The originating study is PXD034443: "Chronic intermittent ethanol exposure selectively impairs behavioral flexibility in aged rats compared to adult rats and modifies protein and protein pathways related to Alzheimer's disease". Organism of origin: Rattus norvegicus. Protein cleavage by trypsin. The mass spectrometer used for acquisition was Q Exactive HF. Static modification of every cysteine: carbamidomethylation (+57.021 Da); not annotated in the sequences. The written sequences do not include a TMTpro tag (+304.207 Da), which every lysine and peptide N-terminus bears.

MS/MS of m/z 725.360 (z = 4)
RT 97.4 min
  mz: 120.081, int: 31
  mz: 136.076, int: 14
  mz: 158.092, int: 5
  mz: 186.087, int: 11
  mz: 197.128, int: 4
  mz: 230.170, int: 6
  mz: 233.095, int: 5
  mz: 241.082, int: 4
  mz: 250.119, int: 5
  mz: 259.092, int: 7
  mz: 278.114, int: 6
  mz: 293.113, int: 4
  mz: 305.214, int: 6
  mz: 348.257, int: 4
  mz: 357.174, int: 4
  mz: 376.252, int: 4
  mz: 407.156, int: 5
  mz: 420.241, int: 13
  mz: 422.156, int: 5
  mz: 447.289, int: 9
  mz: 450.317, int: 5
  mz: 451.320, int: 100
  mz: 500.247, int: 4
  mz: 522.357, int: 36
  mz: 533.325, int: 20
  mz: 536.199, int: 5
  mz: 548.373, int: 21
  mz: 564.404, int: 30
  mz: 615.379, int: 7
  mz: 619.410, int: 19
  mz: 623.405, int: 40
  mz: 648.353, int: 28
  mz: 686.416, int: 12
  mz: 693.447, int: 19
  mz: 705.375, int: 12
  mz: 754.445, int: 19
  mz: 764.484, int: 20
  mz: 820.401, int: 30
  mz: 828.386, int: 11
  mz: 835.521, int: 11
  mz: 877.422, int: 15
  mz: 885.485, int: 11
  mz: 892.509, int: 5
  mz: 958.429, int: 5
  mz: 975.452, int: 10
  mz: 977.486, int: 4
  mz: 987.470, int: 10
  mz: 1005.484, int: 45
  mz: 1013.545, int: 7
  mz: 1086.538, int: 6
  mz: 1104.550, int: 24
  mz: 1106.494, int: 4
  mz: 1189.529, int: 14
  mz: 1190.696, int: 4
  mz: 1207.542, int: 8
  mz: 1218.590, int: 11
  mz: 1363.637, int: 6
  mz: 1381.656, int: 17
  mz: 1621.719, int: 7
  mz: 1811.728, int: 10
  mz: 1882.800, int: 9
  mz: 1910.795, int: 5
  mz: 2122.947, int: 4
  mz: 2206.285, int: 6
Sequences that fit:
- DIDGDGQVNYEEFVQMMTAK 99%
Elemental formula: C113[13C]14H198N26[15N]4O42S2
Intensity explained: 68%
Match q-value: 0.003
Cleavage: one end was not made by the enzyme
Order not fixed by the main ion series: E11-V14
Peak labels: F immonium = 120.081; Y immonium = 136.076; int. GQ-CO = 158.092; int. GQ = 186.087; int. MT = 233.095; int. EE-H2O = 241.082; int. NY-CO = 250.119; int. EE = 259.092; int. NY = 278.114; int. YE = 293.113; tag ion = 305.214; int. NYE = 407.156; b1+ = 420.241; int. YEE = 422.156; y1+ = 451.320; y2+ = 522.357; b2+ = 533.325; int. NYEE = 536.199; y3+ = 623.405; b3+ = 648.353; b4+ = 705.375; y4+ = 754.445; b5+ = 820.401; b6+ = 877.422; y5+ = 885.485; a7+ = 977.486; b7-H2O+ = 987.470; b7+ = 1005.484; y6+ = 1013.545; b8-H2O+ = 1086.538; b8+ = 1104.550; b9+ = 1218.590; b10-H2O+ = 1363.637; b10+ = 1381.656; b12-H2O+ = 1621.719